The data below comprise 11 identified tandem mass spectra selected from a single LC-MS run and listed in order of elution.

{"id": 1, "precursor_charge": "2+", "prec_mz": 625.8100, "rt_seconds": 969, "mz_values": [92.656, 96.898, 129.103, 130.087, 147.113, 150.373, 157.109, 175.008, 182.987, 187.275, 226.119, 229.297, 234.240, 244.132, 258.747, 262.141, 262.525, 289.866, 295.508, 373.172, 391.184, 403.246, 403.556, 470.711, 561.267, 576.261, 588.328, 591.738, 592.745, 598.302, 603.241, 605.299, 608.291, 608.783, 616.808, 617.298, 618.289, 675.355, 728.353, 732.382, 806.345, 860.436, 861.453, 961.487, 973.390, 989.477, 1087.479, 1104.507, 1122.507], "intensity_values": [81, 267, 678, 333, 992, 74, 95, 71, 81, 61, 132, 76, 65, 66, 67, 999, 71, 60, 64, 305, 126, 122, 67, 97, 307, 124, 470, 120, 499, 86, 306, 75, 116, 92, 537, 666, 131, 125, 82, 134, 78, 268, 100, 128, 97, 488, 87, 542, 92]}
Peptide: RFVGQSGQEDK (99%)
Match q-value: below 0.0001
Protein: ATP-dependent RNA helicase DDX54 (Ddx54, Q8K4L0)
Species: Mus musculus
Fragment ions:
129.103: y1-H2O
130.087: y1-NH3
147.113: y1
244.132: y2-H2O
262.141: y2
373.172: y3-H2O
391.184: y3
403.246: b3
576.261: y5
588.328: b5
616.808: precursor-H2O++
617.298: precursor-NH3++
675.355: b6
732.382: b7
860.436: b8
961.487: a9
989.477: b9
1087.479: b10-NH3
1104.507: b10

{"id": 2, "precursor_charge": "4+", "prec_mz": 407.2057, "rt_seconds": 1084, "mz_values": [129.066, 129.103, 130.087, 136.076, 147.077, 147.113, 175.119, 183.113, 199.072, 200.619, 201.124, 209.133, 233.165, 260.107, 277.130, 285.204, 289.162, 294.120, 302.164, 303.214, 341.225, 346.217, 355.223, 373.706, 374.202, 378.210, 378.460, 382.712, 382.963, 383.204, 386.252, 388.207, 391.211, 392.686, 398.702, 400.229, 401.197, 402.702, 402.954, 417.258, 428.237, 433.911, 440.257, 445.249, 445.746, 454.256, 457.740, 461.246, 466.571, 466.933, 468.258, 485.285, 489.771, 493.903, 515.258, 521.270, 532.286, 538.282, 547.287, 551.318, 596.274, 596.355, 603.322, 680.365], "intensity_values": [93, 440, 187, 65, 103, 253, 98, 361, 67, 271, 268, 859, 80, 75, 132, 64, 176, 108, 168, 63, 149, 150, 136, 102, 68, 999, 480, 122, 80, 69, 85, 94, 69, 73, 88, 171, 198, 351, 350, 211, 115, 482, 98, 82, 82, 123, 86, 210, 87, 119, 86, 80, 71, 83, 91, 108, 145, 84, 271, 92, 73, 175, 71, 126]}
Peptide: SRGVDLHEQSQQNK (90%)
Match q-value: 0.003
Protein: Ras-related protein Rab-5B (Rab5b, P61021)
Species: Mus musculus
Fragment ions:
129.103: y1-H2O
130.087: y1-NH3
147.113: y1
200.619: b4++
374.202: b7-H2O++
383.204: b7++
400.229: b4
402.702: precursor-H2O++++
402.954: precursor-H2O++++ M+1
493.903: b13+++
515.258: b5

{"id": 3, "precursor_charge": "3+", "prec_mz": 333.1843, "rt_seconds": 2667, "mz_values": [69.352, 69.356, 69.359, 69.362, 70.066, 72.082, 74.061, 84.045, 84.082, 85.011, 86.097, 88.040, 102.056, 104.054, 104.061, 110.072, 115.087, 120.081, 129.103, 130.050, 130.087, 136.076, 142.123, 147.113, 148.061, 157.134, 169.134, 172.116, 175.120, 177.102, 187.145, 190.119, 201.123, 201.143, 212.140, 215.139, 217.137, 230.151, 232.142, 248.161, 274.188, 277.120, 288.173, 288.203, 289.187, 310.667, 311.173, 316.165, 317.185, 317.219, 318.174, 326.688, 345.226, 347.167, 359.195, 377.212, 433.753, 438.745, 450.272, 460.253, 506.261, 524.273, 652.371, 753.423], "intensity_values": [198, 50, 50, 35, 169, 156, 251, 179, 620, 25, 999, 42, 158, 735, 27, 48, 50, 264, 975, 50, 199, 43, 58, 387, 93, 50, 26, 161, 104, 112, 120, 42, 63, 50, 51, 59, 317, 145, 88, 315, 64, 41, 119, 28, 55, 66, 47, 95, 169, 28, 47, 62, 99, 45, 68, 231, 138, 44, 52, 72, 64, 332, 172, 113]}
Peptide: MLTKFETK (99%)
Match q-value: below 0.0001
Protein: Coatomer subunit alpha (Copa, Q8CIE6)
Species: Mus musculus
Fragment ions:
74.061: y1++
84.045: imm(E-H2O)
84.082: imm(K-NH3)
86.097: imm(L/I)
102.056: imm(E)
104.054: imm(M)
120.081: imm(F)
129.103: y1-H2O
130.087: y1-NH3
147.113: y1
187.145: int LT-CO
215.139: int LT
217.137: a2
230.151: y2-H2O
248.161: y2
277.120: int FE
311.173: b5++
318.174: y5-NH3++
326.688: y5++
359.195: y3-H2O
377.212: y6++
433.753: y7++
506.261: y4-H2O
524.273: y4
652.371: y5
753.423: y6

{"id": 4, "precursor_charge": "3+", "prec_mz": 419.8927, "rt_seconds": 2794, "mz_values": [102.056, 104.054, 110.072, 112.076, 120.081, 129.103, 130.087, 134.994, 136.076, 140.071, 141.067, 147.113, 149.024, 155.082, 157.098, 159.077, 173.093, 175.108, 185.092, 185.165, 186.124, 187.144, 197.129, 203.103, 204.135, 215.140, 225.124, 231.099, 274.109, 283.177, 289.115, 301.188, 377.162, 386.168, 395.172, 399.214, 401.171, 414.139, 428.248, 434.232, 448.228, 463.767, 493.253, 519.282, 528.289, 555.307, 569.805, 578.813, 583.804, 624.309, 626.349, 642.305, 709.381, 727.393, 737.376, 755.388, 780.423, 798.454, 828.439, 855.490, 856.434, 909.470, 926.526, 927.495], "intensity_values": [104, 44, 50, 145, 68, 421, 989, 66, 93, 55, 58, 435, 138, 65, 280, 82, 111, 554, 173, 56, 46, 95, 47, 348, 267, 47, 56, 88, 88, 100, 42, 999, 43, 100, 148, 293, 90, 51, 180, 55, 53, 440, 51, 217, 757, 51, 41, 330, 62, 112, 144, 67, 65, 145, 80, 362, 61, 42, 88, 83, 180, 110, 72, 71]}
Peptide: TTEAGPRMIPGK (99%)
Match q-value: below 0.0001
Protein: Microsomal triglyceride transfer protein large subunit (Mttp, O08601)
Species: Mus musculus
Fragment ions:
102.056: imm(E)
104.054: imm(M)
129.103: y1-H2O
130.087: y1-NH3
147.113: y1
155.082: int GP
175.108: a2
185.092: b2-H2O
186.124: y2-H2O
203.103: b2
204.135: y2
231.099: int TE
283.177: y3-H2O
301.188: y3
428.248: y8++
463.767: y9++
519.282: y10-H2O++
528.289: y10++
569.805: y11-H2O++
578.813: y11++
855.490: y8
926.526: y9

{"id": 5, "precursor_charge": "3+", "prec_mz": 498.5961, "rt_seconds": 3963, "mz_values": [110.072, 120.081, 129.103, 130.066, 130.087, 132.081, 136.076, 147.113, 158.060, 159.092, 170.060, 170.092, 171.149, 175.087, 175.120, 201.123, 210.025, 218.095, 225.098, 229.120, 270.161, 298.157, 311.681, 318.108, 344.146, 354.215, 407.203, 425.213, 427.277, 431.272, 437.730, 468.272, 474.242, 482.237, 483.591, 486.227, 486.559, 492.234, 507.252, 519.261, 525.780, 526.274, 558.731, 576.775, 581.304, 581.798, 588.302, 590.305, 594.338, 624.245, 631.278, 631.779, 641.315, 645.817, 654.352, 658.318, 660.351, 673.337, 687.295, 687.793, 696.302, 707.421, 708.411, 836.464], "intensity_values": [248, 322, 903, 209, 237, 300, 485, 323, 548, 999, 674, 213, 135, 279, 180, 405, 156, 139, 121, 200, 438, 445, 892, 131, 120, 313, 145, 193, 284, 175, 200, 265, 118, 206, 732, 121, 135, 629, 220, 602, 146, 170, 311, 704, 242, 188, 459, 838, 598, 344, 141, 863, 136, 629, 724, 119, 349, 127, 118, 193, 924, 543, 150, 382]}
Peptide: WKEDVELYRQK (99%)
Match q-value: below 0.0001
Protein: Apolipoprotein A-I (Apoa1, Q00623)
Species: Mus musculus
Fragment ions:
129.103: y1-H2O
130.087: y1-NH3
136.076: imm(Y)
147.113: y1
159.092: imm(W)
298.157: b2-NH3
344.146: int EDV
354.215: y5++
431.272: y3
468.272: y7++
525.780: y8++
581.304: y9-H2O++
590.305: y9++
594.338: y4
654.352: y10++
658.318: b5
707.421: y5
836.464: y6

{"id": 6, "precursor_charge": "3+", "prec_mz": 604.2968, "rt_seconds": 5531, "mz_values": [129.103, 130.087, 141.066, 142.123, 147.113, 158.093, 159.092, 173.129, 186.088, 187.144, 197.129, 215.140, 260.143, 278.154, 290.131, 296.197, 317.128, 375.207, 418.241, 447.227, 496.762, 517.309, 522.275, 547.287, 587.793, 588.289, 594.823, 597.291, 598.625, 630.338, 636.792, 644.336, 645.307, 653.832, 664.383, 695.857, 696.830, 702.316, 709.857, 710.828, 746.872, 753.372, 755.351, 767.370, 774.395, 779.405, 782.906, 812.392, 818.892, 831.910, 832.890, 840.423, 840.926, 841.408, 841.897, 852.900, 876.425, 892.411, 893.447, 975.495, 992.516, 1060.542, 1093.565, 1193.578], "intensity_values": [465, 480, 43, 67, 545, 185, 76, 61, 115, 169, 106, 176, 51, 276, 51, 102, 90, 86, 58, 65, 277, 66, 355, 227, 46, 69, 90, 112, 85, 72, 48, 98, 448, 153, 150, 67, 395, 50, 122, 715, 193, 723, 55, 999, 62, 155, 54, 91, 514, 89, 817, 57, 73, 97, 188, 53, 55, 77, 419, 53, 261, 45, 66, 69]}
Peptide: MDNYRIPRENMLMK (99%)
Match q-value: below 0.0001
Fragment ions:
129.103: y1-H2O
130.087: y1-NH3
147.113: y1
260.143: y2-H2O
278.154: y2
522.275: y4
588.289: b9++
598.625: precursor-NH3+++
636.792: b10-NH3++
645.307: b10++
702.316: b11-NH3++
710.828: b11++
767.370: b12++
774.395: y12-NH3++
782.906: y12++
831.910: y13-NH3++
832.890: b13++
840.423: y13++
840.926: y13++ M+1
Probable second peptide in the scan: LTVNDFVRDK, charge 2, m/z 603.83; its peaks: b2 215.140, y3 418.241, y4 517.309, y5 664.383, y6 779.405, y7 893.447, y8 992.516, b9 1060.542, y9 1093.565

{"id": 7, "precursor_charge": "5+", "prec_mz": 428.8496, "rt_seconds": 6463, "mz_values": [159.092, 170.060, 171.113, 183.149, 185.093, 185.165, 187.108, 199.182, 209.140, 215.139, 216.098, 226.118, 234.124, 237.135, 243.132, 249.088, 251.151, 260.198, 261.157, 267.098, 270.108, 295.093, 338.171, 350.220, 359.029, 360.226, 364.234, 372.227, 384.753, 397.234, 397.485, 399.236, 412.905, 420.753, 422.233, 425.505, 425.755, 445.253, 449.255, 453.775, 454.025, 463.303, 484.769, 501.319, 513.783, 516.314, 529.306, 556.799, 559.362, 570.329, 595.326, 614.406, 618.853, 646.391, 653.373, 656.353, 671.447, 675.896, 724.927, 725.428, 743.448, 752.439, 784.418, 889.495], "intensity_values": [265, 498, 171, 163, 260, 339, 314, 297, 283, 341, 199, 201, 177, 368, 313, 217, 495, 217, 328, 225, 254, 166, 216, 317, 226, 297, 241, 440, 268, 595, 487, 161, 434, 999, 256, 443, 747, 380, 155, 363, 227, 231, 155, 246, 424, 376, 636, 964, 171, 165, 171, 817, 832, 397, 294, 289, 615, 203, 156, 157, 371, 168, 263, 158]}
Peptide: NDVILHVLPLHHVHGVVNK (99%)
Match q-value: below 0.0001
Protein: Malonate--CoA ligase ACSF3, mitochondrial (Acsf3, Q3URE1)
Species: Mus musculus
Fragment ions:
261.157: y2
338.171: b6-NH3++
350.220: int LHV
360.226: y3
364.234: int ILH
412.905: y11+++
445.253: y8++
463.303: int VILH
513.783: y9++
516.314: y5
529.306: y14+++
570.329: y10++
618.853: y11++
653.373: y6
724.927: y13++
725.428: y13++ M+1
752.439: y7
889.495: y8

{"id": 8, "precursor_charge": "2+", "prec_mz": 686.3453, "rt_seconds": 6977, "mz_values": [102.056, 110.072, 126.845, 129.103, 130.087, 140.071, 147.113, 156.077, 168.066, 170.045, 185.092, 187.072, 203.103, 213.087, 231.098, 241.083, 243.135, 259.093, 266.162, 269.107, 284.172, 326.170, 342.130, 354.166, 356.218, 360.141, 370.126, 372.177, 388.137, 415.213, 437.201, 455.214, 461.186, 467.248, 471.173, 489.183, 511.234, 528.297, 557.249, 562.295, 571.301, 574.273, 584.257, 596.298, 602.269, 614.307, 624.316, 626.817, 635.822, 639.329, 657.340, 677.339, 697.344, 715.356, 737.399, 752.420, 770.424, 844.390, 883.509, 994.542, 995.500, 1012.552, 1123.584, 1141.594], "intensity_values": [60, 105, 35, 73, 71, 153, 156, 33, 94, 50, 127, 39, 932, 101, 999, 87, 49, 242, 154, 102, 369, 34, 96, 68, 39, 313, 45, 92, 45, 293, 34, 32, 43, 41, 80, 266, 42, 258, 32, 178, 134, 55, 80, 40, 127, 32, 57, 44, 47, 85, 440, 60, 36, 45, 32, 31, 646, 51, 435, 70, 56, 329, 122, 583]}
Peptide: TEEELLEIMHK (99%)
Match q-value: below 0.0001
Protein: Carboxylesterase 1F (Ces1f, Q91WU0)
Species: Mus musculus
Fragment ions:
102.056: imm(E)
110.072: imm(H)
129.103: y1-H2O
130.087: y1-NH3
147.113: y1
203.103: a2
213.087: b2-H2O
231.098: b2
241.083: int EE-H2O
243.135: int EL
259.093: int EE
266.162: y2-H2O
269.107: int MH
284.172: y2
342.130: b3-H2O
354.166: int EEL-H2O
356.218: int ELL
360.141: b3
370.126: int EEE-H2O
372.177: int EEL
388.137: int EEE
415.213: y3
461.186: a4
471.173: b4-H2O
489.183: b4
511.234: int EIMH
528.297: y4
562.295: y9-H2O++
571.301: y9++
574.273: a5
584.257: b5-H2O
602.269: b5
626.817: y10-H2O++
635.822: y10++
639.329: y5-H2O
657.340: y5
677.339: precursor-H2O++
697.344: b6-H2O
715.356: b6
752.420: y6-H2O
770.424: y6
844.390: b7
883.509: y7
994.542: y8-H2O
1012.552: y8
1123.584: y9-H2O
1141.594: y9

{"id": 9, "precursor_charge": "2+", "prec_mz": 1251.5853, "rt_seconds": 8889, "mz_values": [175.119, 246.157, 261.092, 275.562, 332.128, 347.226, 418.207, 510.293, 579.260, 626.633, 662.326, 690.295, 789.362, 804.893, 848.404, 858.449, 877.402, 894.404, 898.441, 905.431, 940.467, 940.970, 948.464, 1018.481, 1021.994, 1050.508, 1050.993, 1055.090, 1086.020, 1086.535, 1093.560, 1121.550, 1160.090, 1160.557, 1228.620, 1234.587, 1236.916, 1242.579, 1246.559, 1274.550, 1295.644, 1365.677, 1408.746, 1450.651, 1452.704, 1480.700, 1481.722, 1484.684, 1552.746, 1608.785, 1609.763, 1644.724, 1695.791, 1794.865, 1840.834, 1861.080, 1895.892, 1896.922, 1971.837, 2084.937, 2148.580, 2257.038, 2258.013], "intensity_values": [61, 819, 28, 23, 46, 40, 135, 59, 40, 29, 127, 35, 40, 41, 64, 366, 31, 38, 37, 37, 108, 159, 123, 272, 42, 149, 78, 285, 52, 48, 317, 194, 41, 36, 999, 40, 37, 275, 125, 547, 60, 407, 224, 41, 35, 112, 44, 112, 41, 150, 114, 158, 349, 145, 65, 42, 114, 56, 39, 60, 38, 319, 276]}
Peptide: MEAAGFTVSGADHPIC[Carbamidomethyl]PVMLGDAR (99%)
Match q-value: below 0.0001
Protein: 2-amino-3-ketobutyrate coenzyme A ligase, mitochondrial (Gcat, O88986)
Species: Mus musculus
Fragment ions:
175.119: y1
246.157: y2
261.092: b2
332.128: b3
418.207: y4
662.326: y6
690.295: b7-H2O
789.362: b8-H2O
804.893: y15++
848.404: y16++
858.449: y8
894.404: b9
948.464: y18++
1018.481: y9
1021.994: y19++
1050.508: y20++
1086.020: y21++
1121.550: y22++
1228.620: y11
1242.579: precursor-H2O++
1246.559: a13
1274.550: b13
1365.677: y12
1480.700: y13
1484.684: b15
1608.785: y15
1644.724: b16
1695.791: y16
1794.865: y17
1840.834: b18
1895.892: y18
2084.937: b20
2257.038: b22

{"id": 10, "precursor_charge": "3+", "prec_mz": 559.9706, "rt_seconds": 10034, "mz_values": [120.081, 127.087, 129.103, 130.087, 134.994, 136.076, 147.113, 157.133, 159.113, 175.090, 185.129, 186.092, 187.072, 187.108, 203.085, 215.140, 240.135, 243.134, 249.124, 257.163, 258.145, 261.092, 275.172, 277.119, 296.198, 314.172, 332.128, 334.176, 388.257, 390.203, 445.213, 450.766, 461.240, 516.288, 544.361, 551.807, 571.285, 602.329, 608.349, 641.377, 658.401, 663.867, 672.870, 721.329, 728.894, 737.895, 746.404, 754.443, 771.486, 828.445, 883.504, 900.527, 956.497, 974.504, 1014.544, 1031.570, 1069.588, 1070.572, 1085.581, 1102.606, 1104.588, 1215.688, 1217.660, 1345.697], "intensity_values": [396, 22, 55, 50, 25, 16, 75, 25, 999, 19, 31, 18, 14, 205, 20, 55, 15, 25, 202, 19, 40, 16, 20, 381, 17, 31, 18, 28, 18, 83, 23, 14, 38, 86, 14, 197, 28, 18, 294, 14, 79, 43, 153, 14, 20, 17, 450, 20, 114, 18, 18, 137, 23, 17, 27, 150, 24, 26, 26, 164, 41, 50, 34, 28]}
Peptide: SVFEIAMELNRLQK (99%)
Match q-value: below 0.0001
Protein: Lipoamide acyltransferase component of branched-chain alpha-keto acid dehydrogenase complex, mitochondrial (Dbt, P53395)
Species: Mus musculus
Fragment ions:
120.081: imm(F)
129.103: y1-H2O
130.087: y1-NH3
147.113: y1
157.133: int IA-CO
159.113: a2
175.090: int AM-CO
185.129: int IA
187.108: b2
203.085: int AM
215.140: int EI-CO
243.134: int EI
249.124: int FE-CO
257.163: y2-H2O
258.145: y2-NH3
261.092: int ME
275.172: y2
277.119: int FE
314.172: int EIA
332.128: int AME
334.176: b3
388.257: y3
390.203: int FEI
445.213: b4-H2O
450.766: y7++
461.240: int FEIA
516.288: y8++
544.361: y4
551.807: y9++
608.349: y10++
641.377: y5-NH3
658.401: y5
663.867: y11-H2O++
672.870: y11++
737.895: y12-NH3++
746.404: y12++
771.486: y6
883.504: y7-NH3
900.527: y7
1014.544: y8-NH3
1031.570: y8
1085.581: y9-NH3
1102.606: y9
1215.688: y10

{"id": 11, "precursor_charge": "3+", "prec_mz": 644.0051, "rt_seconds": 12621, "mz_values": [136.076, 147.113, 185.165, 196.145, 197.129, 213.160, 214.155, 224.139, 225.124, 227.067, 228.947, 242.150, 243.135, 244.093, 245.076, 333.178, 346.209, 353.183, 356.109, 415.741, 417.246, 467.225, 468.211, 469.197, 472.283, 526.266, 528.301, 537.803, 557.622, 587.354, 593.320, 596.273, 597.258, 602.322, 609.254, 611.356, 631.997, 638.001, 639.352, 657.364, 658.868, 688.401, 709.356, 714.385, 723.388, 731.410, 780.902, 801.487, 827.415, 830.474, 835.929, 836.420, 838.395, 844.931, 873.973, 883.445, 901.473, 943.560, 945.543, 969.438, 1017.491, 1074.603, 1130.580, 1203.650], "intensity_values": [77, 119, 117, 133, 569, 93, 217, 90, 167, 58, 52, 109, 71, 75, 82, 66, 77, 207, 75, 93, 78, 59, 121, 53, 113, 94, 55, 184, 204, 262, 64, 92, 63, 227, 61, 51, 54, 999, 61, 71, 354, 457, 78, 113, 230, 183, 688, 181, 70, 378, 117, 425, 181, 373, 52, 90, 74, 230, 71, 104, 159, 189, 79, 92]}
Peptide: QLQDELEMLVERLGEK (99%)
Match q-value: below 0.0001
Protein: 26S proteasome non-ATPase regulatory subunit 2 (Psmd2, Q8VDM4)
Species: Mus musculus
Fragment ions:
147.113: y1
185.165: int LV-CO
213.160: int LV
214.155: a2
224.139: b2-H2O
225.124: b2-NH3
227.067: int DE-H2O
242.150: b2
243.135: int EL
244.093: int QD
245.076: int DE
333.178: y3
353.183: b3-NH3
415.741: y7++
467.225: b4-H2O
468.211: b4-NH3
472.283: y8++
537.803: y9++
593.320: y10-H2O++
596.273: b5-H2O
597.258: b5-NH3
602.322: y10++
638.001: precursor-H2O+++
658.868: y11++
709.356: b6-H2O
714.385: y6-NH3
723.388: y12++
731.410: y6
780.902: y13++
830.474: y7
835.929: y14-H2O++
836.420: y14-NH3++
838.395: b7-H2O
844.931: y14++
883.445: b15-H2O++
901.473: y15++
943.560: y8
969.438: b8-H2O
1074.603: y9
1203.650: y10

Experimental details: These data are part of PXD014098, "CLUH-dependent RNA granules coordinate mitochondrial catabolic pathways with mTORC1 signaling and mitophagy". The specimen is from Mus musculus. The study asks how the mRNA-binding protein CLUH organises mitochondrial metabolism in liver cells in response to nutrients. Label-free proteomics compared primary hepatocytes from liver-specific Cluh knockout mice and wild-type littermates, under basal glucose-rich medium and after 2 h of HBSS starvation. Experimental condition: material: primary hepatocytes; genotype: liver-specific Cluh knockout. The proteins were cleaved with trypsin. Instrument: Q Exactive, HCD.